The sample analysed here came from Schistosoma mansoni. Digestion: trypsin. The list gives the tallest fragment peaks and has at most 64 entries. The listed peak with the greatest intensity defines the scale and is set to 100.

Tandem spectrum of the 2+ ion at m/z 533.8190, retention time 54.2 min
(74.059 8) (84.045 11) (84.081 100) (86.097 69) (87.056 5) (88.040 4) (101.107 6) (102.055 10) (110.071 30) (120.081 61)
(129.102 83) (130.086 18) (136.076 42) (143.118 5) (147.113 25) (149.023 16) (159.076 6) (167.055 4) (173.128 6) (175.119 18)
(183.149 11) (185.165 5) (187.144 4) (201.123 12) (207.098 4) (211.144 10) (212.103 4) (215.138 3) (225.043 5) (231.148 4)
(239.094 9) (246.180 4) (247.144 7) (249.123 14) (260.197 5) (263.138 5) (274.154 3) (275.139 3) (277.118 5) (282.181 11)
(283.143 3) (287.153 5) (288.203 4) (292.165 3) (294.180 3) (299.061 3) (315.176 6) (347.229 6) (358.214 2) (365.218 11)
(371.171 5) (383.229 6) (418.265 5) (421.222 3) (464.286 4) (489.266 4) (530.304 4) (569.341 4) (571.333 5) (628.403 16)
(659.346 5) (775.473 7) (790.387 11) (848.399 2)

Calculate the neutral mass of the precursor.
It is 1065.623 Da, since (m/z − 1.00728) × 2 gives that value.

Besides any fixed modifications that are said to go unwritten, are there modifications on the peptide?
No, nothing to report.

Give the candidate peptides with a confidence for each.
{"KYFPLATVK": "99%"}

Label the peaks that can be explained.
- y1, 147.113
- y2, 246.180
- y3, 347.229
- y4, 418.265
- y6, 628.403
- y7, 775.473
- b2, 292.165
- y1-H2O, 129.102
- y1-NH3, 130.086
- y4-NH3 2+, 201.123
- b2-H2O, 274.154
- b2-NH3, 275.139
- b3-H2O, 421.222
- a1, 101.107
- internal-PLA, 282.181
- internal-FPL, 358.214
- internal-PLAT, 383.229
- imm. T, 74.059
- imm. K-NH3, 84.081
- imm. L/I, 86.097
- imm. F, 120.081
- imm. Y, 136.076